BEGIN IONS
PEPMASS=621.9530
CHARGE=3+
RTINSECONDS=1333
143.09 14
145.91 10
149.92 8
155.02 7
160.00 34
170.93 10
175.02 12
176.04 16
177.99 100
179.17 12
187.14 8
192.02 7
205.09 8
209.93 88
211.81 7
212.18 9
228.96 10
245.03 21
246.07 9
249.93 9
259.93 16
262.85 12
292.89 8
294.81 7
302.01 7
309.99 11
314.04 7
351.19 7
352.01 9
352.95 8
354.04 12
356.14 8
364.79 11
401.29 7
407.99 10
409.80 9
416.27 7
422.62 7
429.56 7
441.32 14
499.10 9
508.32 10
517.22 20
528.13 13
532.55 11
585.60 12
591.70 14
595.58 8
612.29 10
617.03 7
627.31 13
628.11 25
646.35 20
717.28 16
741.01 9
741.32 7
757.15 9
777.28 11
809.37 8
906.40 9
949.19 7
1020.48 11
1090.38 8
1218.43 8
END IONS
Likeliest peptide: (cam)-GRGDGQESSDTAETVAAR
Est. probability: 0.60
Competing matches: GRGD(cam)GQESSDTAETVAAR 0.10
Localization is not certain.
Annotation (top candidate): y1 175.02 | y2 246.07 | b3-H2O 309.99 | y8++ 409.80 | y4 416.27 | b8++ 422.62 | y5 517.22 | b6 628.11 | y6 646.35 | y7 717.28 | b7 757.15 | y10 1020.48 | y11-NH3 1090.38 | b12 1218.43

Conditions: enzyme=trypsin. How were the ions fragmented? By HCD. The fragment scans are low resolution (about ±0.5 m/z).